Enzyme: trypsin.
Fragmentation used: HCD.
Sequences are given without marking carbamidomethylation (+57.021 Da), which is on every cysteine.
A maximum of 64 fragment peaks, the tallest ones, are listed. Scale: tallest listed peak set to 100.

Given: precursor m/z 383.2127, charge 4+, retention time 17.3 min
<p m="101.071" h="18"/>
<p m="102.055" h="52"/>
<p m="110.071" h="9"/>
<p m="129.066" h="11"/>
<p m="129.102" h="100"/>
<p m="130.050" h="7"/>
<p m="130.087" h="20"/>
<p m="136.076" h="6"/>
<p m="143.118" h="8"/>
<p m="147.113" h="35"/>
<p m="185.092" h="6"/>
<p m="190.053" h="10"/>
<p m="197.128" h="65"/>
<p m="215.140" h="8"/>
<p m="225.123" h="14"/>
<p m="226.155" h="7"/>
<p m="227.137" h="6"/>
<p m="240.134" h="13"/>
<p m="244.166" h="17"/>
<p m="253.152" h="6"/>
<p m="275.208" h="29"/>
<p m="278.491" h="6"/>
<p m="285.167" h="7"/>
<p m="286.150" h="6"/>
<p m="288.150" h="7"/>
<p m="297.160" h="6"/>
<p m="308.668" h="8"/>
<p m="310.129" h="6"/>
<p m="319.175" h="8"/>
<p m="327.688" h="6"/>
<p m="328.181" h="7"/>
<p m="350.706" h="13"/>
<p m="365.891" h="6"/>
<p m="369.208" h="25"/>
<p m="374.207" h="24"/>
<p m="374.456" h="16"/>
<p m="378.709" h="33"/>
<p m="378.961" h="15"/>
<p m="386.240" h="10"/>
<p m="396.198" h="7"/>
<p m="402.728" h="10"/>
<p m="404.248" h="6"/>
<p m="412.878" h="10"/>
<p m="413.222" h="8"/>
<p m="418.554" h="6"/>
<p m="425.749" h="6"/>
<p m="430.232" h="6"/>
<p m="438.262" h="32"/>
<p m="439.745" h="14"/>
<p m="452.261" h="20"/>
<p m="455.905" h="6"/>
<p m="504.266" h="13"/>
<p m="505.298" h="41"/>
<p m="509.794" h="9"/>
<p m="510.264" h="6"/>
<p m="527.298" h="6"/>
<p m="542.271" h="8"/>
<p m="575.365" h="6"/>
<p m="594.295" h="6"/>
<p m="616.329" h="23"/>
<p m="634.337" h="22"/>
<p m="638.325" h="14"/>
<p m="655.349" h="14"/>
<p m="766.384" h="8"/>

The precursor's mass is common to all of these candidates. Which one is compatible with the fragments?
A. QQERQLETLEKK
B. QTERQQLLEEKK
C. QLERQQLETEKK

Best fit: C
In terms of matched b and y ions, the counts are 4 for A, 3 for B and 10 for C.

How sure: confident
Fragment matches:
129.102 y1-H2O
102.055 imm(E)
505.298 y4
147.113 y1
378.709 parent-H2O 4+
275.208 y2
616.329 y5-H2O
634.337 y5
130.087 y1-NH3
101.071 a1
378.961 parent-NH3 4+
655.349 b5
225.123 b2-NH3
439.745 b7-H2O 2+
638.325 b5-NH3
504.266 b8-H2O 2+
386.240 y3-H2O
413.222 int(RQQ)
308.668 y5-H2O 2+
542.271 int(ERQQ)
319.175 b5-H2O 2+
766.384 b6-NH3
328.181 b5 2+
510.264 b4-NH3
253.152 y4 2+
430.232 y10 3+
527.298 b4
404.248 y3